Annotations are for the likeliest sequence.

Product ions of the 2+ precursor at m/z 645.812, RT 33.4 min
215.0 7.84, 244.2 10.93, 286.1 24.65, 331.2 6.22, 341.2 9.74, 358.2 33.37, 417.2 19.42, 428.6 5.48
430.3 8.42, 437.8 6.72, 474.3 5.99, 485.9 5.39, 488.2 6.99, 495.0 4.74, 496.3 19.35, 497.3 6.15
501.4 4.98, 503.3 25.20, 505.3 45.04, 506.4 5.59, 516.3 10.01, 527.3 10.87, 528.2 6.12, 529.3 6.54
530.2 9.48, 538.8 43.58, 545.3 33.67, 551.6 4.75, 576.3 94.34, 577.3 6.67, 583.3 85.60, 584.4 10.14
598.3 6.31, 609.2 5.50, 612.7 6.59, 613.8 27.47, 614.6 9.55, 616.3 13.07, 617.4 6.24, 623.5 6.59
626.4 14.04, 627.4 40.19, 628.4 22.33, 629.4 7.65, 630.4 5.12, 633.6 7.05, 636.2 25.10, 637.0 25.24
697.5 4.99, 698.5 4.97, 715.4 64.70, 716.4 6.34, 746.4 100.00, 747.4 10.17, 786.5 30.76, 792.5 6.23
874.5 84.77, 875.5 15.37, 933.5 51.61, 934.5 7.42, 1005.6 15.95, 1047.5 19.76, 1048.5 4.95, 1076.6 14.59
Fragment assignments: y2+ = 244.2, y3+ = 358.2, y4+ = 505.3, y5+ = 576.3, y7+ = 746.4, y8+ = 874.5, y8++ = 437.8, y9+ = 1005.6, y9++ = 503.3, y10+ = 1076.6, y10++ = 538.8, b3+ = 286.1, b4+ = 417.2, b5+ = 545.3, b7+ = 715.4, b8+ = 786.5, b9+ = 933.5, b10+ = 1047.5, y3-NH3+ = 341.2, y4-NH3+ = 488.2, b5-H2O+ = 527.3, b6-H2O+ = 626.4, b7-H2O+ = 697.5, p-H2O++ = 637.0, y4+ isotope = 506.4, y5+ isotope = 577.3, b7+ isotope = 716.4, y7+ isotope = 747.4, y8+ isotope = 875.5, b9+ isotope = 934.5, b10+ isotope = 1048.5
Peptide: DVAMQVAAM(ox)NPK (confidence 99%)
Mods: oxidation on M9 | Share of listed intensity explained: 68% | Measured neutral mass: 1289.609 Da | Residues the ladder does not order: D1-V2, V6-A7, P11-K12

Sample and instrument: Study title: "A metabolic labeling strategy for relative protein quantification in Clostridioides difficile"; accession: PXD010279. The sample was sourced from Clostridioides difficile 630. The sample: strain: 630Δerm; material: cells; extract: cytosolic protein fraction; medium: brain heart infusion (BHI) complex medium; time: late exponential phase; internal standard: 15N-labelled cells grown on 15N-CDCM. The peptides result from digestion with trypsin. MS2 spectra: CID, acquired on LTQ Orbitrap Velos. Fragments were measured at unit resolution, so match them within 0.5 m/z.